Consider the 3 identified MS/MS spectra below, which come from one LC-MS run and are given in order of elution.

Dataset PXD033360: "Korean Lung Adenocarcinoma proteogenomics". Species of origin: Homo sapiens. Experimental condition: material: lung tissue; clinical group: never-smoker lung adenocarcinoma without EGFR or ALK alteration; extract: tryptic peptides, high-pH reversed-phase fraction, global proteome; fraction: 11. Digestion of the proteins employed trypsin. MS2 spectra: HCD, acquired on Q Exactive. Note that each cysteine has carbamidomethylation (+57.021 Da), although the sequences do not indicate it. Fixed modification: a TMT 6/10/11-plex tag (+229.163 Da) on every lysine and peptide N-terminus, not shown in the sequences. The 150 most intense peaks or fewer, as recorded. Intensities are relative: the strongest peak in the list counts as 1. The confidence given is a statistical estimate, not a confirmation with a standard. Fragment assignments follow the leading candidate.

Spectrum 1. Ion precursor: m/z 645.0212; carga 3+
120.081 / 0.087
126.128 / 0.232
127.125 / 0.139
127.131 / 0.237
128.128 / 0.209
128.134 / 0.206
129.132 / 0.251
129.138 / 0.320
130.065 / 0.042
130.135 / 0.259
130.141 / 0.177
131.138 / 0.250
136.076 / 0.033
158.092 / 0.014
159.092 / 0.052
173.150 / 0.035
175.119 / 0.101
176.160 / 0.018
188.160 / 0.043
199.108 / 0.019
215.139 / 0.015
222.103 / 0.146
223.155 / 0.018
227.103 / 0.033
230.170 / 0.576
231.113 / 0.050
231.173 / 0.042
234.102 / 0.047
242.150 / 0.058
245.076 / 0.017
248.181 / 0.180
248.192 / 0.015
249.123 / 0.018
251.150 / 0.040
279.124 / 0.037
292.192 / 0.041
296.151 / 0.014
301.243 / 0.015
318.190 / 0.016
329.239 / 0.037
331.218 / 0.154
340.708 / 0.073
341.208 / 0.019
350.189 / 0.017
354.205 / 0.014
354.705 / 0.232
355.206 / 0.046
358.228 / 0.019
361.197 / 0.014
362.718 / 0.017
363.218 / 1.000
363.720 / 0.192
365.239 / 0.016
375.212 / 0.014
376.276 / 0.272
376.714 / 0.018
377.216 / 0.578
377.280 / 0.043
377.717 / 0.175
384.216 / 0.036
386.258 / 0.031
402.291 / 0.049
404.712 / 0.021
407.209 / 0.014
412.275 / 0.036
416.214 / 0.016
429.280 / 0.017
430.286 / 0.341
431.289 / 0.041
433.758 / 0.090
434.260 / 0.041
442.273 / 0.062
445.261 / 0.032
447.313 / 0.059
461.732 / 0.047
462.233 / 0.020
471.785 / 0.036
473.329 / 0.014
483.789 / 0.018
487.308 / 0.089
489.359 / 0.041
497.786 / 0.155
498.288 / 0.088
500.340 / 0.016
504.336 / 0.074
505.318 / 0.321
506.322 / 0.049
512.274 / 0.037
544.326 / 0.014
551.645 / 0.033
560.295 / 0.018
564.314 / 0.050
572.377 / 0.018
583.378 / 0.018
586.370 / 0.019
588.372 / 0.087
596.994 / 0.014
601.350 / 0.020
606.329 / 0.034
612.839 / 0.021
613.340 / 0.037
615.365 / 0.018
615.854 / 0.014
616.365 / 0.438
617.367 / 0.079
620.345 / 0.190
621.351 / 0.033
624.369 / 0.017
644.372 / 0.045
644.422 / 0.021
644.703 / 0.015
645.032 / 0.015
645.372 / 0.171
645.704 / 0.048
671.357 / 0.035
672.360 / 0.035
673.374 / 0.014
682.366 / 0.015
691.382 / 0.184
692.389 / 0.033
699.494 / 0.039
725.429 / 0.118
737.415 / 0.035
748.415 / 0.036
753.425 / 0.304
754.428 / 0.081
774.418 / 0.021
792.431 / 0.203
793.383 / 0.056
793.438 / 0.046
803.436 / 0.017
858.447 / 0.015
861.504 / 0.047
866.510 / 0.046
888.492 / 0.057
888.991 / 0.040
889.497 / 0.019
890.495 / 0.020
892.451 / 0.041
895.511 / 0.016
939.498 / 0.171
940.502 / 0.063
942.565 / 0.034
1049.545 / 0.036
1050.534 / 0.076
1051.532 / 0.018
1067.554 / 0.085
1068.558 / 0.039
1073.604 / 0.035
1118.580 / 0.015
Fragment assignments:
F immonium 120.081
reporter ion 126.128
reporter ion 127.125
reporter ion 127.131
reporter ion 128.128
reporter ion 128.134
reporter ion 129.132
reporter ion 129.138
reporter ion 130.135
reporter ion 130.141
reporter ion 131.138
W immonium 159.092
internal HI-CO 223.155
intact tag 230.170
internal FT-H2O 231.113
intact tag isotope 231.173
internal IQ 242.150
internal DE 245.076
internal FT 249.123
internal HI 251.150
b1+ 331.218
y1+ 376.276
b4++ 377.216
y1+ isotope 377.280
b4++ isotope 377.717
a2+ 402.291
b2-H2O+ 412.275
b2+ 430.286
b2+ isotope 431.289
b5++ 433.758
b5++ isotope 434.260
y2-H2O+ 487.308
b6++ 497.786
b6++ isotope 498.288
y2+ 505.318
y2+ isotope 506.322
a3+ 588.372
b8-H2O++ 612.839
b3+ 616.365
b3+ isotope 617.367
y3+ 620.345
y3+ isotope 621.351
y4-H2O+ 673.374
y4+ 691.382
y4+ isotope 692.389
a4+ 725.429
b4+ 753.425
b4+ isotope 754.428
y5-H2O+ 774.418
y5+ 792.431
y5+ isotope 793.438
b5+ 866.510
y6+ 939.498
y6+ isotope 940.502
y7-H2O+ 1049.545
y7-NH3+ 1050.534
y7-NH3+ isotope 1051.532
y7+ 1067.554
y7+ isotope 1068.558
Peptide: TVWHIQFTADEK, probability 99%

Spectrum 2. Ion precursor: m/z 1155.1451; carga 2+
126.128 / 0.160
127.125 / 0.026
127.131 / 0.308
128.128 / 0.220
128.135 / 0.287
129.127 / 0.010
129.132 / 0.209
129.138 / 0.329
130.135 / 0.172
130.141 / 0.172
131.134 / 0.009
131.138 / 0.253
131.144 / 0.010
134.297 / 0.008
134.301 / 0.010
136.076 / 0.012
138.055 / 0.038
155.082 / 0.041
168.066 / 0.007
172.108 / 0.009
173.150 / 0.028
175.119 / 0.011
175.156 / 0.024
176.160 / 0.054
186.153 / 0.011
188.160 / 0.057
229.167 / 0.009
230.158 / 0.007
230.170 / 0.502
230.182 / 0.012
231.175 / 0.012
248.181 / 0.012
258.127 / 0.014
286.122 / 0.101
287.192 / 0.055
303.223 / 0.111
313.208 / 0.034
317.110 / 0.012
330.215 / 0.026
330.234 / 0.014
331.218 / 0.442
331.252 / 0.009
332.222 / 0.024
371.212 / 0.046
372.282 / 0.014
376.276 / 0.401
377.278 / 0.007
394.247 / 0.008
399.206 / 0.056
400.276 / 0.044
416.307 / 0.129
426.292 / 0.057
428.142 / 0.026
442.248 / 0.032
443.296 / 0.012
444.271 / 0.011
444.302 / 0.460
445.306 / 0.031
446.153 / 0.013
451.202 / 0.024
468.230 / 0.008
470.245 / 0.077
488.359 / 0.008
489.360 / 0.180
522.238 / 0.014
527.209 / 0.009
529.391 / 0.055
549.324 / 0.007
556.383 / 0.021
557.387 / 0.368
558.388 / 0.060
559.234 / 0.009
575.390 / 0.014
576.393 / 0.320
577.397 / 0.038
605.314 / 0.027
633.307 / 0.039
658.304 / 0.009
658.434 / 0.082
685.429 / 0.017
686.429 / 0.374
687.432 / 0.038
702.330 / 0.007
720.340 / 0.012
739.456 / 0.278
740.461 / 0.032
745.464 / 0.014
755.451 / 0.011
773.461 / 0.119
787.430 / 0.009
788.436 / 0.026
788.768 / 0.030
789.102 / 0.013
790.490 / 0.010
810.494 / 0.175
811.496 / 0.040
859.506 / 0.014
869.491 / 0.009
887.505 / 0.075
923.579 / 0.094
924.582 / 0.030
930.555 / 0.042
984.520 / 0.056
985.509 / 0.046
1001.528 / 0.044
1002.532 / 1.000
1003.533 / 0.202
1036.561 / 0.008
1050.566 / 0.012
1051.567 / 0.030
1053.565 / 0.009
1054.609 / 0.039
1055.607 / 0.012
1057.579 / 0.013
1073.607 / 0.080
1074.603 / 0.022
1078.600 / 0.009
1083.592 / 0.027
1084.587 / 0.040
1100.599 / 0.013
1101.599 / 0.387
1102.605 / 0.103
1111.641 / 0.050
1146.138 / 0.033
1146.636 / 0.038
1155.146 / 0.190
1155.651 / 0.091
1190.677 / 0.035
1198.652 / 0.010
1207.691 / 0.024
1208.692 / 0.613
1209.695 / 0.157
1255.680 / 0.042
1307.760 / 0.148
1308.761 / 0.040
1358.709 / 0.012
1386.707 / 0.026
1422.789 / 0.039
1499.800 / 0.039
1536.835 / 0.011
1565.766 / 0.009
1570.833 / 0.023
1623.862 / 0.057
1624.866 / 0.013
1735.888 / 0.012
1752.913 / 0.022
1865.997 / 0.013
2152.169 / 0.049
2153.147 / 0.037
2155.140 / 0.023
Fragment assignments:
reporter ion 126.128
reporter ion 127.125
reporter ion 127.131
reporter ion 128.128
reporter ion 128.135
reporter ion 129.127
reporter ion 129.132
reporter ion 129.138
reporter ion 130.135
reporter ion 130.141
reporter ion 131.134
reporter ion 131.138
reporter ion 131.144
Y immonium 136.076
internal PG 155.082
intact tag 230.170
intact tag isotope 231.175
internal PGM 286.122
a1+ 303.223
internal SND 317.110
b1+ 331.218
b1+ isotope 332.222
y1+ 376.276
y1+ isotope 377.278
internal PGML 399.206
a2+ 416.307
b2-H2O+ 426.292
b2+ 444.302
b2+ isotope 445.306
internal ESND 446.153
internal PGMLA 470.245
y2+ 489.360
a3+ 529.391
b3+ 557.387
b3+ isotope 558.388
y3+ 576.393
y3+ isotope 577.397
internal PGMLAY 633.307
a4+ 658.434
b4+ 686.429
b4+ isotope 687.432
y4+ 739.456
y4+ isotope 740.461
a5+ 745.464
b5-H2O+ 755.451
b5+ 773.461
y5+ 810.494
y5+ isotope 811.496
a6+ 859.506
b6-H2O+ 869.491
b6+ 887.505
y6+ 923.579
y6+ isotope 924.582
b7-H2O+ 984.520
b7-NH3+ 985.509
b7+ 1002.532
b7+ isotope 1003.533
y7+ 1054.609
y7+ isotope 1055.607
a8+ 1073.607
a8+ isotope 1074.603
b8-H2O+ 1083.592
b8+ 1101.599
b8+ isotope 1102.605
y8+ 1111.641
p-H2O++ 1146.138
p-H2O++ isotope 1146.636
p++ 1155.146
p++ isotope 1155.651
y9-H2O+ 1190.677
b9+ 1198.652
y9+ 1208.692
y9+ isotope 1209.695
b10+ 1255.680
y10+ 1307.760
y10+ isotope 1308.761
b11+ 1386.707
y11+ 1422.789
b12+ 1499.800
y12+ 1536.835
b13+ 1570.833
y13+ 1623.862
y13+ isotope 1624.866
y14-NH3+ 1735.888
y14+ 1752.913
y15+ 1865.997
Peptide: TILESNDVPGMLAYSLK, probability 99%

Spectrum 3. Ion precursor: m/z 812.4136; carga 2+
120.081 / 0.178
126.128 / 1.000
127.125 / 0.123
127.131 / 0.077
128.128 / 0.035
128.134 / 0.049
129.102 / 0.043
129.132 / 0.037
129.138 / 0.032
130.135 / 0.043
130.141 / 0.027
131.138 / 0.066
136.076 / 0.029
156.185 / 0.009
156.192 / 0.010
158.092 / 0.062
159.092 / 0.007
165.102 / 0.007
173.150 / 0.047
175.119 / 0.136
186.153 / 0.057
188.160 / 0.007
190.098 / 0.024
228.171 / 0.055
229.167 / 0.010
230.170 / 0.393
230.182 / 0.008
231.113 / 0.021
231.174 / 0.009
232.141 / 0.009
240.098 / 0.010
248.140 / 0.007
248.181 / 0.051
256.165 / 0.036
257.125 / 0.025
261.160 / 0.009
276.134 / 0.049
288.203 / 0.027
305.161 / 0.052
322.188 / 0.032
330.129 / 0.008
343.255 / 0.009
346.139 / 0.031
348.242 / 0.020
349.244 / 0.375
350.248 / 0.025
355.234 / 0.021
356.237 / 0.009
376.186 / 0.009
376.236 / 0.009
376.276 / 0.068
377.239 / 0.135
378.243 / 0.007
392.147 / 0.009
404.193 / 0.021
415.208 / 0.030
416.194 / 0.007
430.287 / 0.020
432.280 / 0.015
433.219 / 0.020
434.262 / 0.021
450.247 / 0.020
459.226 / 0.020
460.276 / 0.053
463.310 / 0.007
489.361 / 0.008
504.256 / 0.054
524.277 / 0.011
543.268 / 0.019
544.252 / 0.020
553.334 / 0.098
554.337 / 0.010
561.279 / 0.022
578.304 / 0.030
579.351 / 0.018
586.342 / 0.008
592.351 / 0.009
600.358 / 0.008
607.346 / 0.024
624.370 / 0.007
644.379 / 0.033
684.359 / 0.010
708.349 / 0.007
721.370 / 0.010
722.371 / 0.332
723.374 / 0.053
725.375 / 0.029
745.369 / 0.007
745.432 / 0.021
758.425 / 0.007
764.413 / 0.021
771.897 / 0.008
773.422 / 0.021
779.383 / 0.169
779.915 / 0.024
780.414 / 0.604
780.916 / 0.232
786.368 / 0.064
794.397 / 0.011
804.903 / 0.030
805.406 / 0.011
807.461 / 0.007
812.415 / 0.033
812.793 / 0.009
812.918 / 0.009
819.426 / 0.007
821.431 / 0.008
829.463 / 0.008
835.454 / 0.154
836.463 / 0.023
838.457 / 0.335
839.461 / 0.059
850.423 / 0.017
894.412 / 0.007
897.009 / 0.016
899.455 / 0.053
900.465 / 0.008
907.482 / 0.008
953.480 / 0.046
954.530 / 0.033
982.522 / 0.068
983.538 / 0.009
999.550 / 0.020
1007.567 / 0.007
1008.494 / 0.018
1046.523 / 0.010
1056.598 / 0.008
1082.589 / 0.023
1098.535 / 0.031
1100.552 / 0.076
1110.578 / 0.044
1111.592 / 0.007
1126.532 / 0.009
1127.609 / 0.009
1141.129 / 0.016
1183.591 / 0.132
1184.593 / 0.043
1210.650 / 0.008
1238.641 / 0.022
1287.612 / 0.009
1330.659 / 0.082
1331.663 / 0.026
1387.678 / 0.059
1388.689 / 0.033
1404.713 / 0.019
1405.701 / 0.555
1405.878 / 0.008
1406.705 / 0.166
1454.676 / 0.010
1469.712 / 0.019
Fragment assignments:
F immonium 120.081
reporter ion 126.128
reporter ion 127.125
reporter ion 127.131
reporter ion 128.128
reporter ion 128.134
reporter ion 129.132
reporter ion 129.138
reporter ion 130.135
reporter ion 130.141
reporter ion 131.138
y1-NH3+ 158.092
y1+ 175.119
intact tag 230.170
intact tag isotope 231.174
y2-NH3+ 305.161
y2+ 322.188
a1+ 349.244
a1+ isotope 350.248
internal FDL 376.186
b1+ 377.239
b1+ isotope 378.243
internal FQQ 404.193
y3-NH3+ 433.219
y3+ 450.247
b2-CH4SO+ 460.276
b2+ 524.277
y4-NH3+ 561.279
y4+ 578.304
b3-CH4SO+ 607.346
y5-NH3+ 708.349
b4-CH4SO+ 722.371
b4-CH4SO+ isotope 723.374
y5+ 725.375
p-CH4SO++ 780.414
p-CH4SO++ isotope 780.916
b4+ 786.368
p++ 812.415
p++ isotope 812.918
y6-NH3+ 821.431
b5-CH4SO+ 835.454
b5-CH4SO+ isotope 836.463
y6+ 838.457
y6+ isotope 839.461
b5+ 899.455
b5+ isotope 900.465
y7+ 953.480
b6-CH4SO+ 982.522
b6+ 1046.523
y8+ 1100.552
b7-CH4SO+ 1110.578
y9-CH4SO+ 1183.591
y9-CH4SO+ isotope 1184.593
b8-CH4SO+ 1238.641
Peptide: FM(+15.99)FDLFQQFR, probability 99%